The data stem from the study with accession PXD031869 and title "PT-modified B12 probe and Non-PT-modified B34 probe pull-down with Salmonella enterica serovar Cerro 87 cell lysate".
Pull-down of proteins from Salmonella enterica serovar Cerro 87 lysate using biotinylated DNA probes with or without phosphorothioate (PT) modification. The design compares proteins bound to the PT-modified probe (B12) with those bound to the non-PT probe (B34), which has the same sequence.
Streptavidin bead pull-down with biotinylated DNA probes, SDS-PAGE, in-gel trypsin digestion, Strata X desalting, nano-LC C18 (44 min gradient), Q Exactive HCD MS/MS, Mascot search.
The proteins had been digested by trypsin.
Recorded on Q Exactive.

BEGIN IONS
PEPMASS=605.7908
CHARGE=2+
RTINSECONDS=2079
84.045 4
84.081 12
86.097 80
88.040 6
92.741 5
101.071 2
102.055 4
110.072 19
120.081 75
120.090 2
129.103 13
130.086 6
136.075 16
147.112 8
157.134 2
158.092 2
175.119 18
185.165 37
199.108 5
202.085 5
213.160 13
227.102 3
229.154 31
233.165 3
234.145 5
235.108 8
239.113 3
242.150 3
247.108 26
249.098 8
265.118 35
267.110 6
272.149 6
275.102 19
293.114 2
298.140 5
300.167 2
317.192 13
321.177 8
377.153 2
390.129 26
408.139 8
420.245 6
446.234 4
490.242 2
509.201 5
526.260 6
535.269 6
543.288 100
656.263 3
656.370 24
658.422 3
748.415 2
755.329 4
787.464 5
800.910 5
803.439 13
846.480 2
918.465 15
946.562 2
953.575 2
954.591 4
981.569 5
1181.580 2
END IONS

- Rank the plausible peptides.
  - EYDFLPEAAR (secure, 99%)

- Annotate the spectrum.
  84.045 (imm. E-H2O); 86.097 (imm. L/I); 88.040 (imm. D); 102.055 (a1); 120.081 (imm. F); 136.075 (imm. Y); 158.092 (y1-NH3); 175.119 (y1); 199.108 (int(PE-CO)); 227.102 (int(PE)); 265.118 (a2); 272.149 (y5 2+); 275.102 (b2-H2O); 293.114 (b2); 298.140 (int(PEA)); 300.167 (y3-NH3); 317.192 (y3); 390.129 (b3-H2O); 408.139 (b3); 446.234 (y4); 526.260 (y5-NH3); 543.288 (y5); 656.370 (y6); 803.439 (y7); 918.465 (y8)